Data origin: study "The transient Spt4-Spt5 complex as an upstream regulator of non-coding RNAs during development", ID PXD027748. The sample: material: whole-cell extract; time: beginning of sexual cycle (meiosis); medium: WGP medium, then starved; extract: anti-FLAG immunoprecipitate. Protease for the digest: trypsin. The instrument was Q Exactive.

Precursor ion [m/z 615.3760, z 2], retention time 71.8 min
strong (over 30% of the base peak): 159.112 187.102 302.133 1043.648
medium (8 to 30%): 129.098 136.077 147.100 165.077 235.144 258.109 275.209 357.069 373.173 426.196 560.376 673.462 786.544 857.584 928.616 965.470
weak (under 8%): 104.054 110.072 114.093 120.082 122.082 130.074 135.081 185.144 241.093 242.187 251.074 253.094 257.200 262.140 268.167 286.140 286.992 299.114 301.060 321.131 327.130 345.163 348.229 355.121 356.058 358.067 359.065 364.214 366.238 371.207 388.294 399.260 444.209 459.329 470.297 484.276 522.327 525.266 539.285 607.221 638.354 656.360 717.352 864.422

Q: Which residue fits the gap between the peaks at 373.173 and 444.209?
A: Delta = 71.036; match: alanine (A) (residue mass 71.037).

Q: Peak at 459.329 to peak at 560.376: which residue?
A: Taking the difference yields 101.047, in agreement with threonine (T), residue mass 101.048.

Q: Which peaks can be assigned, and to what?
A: y2 +KK at 275.209, y3 +I at 388.294, y4 +A at 459.329, y5 +T at 560.376, y6 +I at 673.462, y7 +L at 786.544, y8 +A at 857.584, y9 +A at 928.616, y10 +D at 1043.648, y10 2+ at 522.327, b3 +SVD at 302.133, b4 +A at 373.173, b5 +A at 444.209, y2-H2O at 257.200, b5-H2O at 426.196, b6-H2O at 539.285, a2 at 159.112, int. IK at 242.187, int. DAA at 258.109, int. VDA at 286.140, int. ALIT at 399.260

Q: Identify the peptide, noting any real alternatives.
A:
#1 SVDAALITAIKK	firm

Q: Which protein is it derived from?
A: 60S ribosomal protein L6 (GSPATT00011551001, A0CYT3), residues 172 to 183; it is shared, with other genes numbering 1.